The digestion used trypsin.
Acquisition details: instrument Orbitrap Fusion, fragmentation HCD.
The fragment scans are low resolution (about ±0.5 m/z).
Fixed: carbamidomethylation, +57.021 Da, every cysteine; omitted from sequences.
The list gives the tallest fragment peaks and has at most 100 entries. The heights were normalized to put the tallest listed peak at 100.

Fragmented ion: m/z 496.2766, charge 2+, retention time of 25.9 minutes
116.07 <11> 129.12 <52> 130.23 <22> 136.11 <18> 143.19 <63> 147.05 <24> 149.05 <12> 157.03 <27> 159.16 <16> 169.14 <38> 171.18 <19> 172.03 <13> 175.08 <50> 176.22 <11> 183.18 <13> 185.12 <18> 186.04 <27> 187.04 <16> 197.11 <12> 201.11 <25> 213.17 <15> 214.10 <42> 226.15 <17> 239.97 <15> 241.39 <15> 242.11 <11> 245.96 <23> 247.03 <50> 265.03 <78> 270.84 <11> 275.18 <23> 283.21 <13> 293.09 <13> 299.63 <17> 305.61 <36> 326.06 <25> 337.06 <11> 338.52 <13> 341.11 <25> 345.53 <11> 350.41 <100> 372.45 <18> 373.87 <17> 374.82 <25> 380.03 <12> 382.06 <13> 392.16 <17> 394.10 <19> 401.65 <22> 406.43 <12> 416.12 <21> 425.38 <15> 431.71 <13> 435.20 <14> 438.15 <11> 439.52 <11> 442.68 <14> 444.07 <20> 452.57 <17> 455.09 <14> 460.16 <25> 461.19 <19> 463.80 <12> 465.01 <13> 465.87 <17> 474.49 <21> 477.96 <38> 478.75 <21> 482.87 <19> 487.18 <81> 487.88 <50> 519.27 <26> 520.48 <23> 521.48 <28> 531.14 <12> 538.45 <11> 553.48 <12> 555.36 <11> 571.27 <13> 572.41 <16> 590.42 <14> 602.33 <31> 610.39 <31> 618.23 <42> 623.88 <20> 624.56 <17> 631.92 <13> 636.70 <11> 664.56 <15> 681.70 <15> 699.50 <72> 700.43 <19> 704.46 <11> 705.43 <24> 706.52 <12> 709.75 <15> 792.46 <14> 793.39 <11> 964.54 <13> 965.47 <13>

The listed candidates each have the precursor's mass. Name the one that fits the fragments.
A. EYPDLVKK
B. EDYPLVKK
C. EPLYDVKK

Pick A, EYPDLVKK. b and y ions matched to peaks: 10 for A, 7 for B and 5 for C.

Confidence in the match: 0.99
Annotation: 129.12 -> y1-H2O; 136.11 -> Imm-Y; 147.05 -> y1; 265.03 -> a2; 275.18 -> y2; 293.09 -> b2; 350.41 -> y6 2+; 602.33 -> y5; 618.23 -> b5; 699.50 -> y6; 700.43 -> y6 13C